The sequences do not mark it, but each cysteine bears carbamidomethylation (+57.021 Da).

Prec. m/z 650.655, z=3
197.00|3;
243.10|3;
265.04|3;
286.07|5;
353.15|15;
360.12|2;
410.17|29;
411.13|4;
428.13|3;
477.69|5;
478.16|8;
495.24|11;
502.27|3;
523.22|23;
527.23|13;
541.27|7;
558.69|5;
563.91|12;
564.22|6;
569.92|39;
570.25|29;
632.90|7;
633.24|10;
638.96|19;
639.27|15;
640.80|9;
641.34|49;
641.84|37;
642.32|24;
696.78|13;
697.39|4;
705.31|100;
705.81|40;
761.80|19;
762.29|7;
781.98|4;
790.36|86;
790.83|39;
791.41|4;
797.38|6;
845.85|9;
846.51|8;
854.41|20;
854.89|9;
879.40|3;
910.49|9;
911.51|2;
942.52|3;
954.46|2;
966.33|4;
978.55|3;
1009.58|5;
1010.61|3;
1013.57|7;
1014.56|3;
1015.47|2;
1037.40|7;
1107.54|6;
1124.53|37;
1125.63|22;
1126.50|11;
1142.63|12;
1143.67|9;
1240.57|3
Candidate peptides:
1) ELQGLNNQVHQEAMNPK (fairly high, 90%)
Mods: none
Intensity explained: 42%
Bonds covered: 6 of 16
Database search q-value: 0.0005
Assignments: 954.46 (y8); 477.69 (y8^2); 527.23 (y9^2); 705.31 (y12^2); 761.80 (y13^2); 790.36 (y14^2); 854.89 (y15^2); 569.92 (y15^3); 243.10 (b2); 428.13 (b4); 541.27 (b5); 639.27 (y11-H2O^2); 353.15 (b3-H2O); 410.17 (b4-H2O); 523.22 (b5-H2O); 879.40 (b8-H2O); 978.55 (b9-H2O); 696.78 (y12-NH3^2 or y12-H2O^2)

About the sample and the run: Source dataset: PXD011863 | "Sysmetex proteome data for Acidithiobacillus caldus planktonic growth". The analysed material came from Acidithiobacillus caldus. The sample: material: planktonic cells. Cleaved with trypsin. Data acquired on LTQ Orbitrap Elite. Low-resolution MS/MS; allow 0.5 m/z on fragment masses.